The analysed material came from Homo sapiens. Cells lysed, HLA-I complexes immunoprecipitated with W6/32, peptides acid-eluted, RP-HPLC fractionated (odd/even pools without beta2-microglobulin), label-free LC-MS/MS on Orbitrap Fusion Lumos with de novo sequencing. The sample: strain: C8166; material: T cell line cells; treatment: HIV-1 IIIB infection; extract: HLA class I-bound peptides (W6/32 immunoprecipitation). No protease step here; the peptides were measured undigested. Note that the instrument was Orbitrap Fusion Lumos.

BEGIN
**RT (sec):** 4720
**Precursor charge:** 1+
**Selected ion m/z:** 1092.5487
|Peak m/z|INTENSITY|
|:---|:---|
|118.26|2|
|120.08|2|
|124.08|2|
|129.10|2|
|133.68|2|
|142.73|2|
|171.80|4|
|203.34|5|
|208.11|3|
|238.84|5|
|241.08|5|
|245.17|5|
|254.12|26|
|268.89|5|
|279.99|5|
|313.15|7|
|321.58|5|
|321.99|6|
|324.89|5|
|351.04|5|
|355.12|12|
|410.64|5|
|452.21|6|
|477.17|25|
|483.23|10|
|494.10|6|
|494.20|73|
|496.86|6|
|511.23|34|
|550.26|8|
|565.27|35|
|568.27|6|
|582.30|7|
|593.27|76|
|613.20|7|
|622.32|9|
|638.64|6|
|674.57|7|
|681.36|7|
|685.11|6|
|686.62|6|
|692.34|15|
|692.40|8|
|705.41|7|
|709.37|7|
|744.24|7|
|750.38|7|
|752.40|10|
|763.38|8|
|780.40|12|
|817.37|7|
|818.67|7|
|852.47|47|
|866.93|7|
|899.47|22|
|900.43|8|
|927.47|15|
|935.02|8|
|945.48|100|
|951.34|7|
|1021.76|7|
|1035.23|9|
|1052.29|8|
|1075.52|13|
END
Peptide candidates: {"(pyro)-QENRVVAFF": "secure, 99%"}
Modified residues: cyclisation to pyroglutamate on the N-terminus
Elemental formula: C51H73N13O14
Theoretical neutral mass: 1091.5400 Da
Precursor mass error: +1.3 ppm
Explained intensity: 44%
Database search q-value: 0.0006
Peak assignments: 593.27 -> b5-NH3 | 494.20 -> b4-NH3 | 852.47 -> y7 | 511.23 -> b4 | 899.47 -> a8 | 927.47 -> b8 | 692.34 -> b6-NH3 | 1075.52 -> precursor-NH3 | 780.40 -> b7 | 355.12 -> b3 | 752.40 -> a7 | 483.23 -> a4 | 763.38 -> b7-NH3 | 313.15 -> y2 | 241.08 -> b2 | 120.08 -> F immonium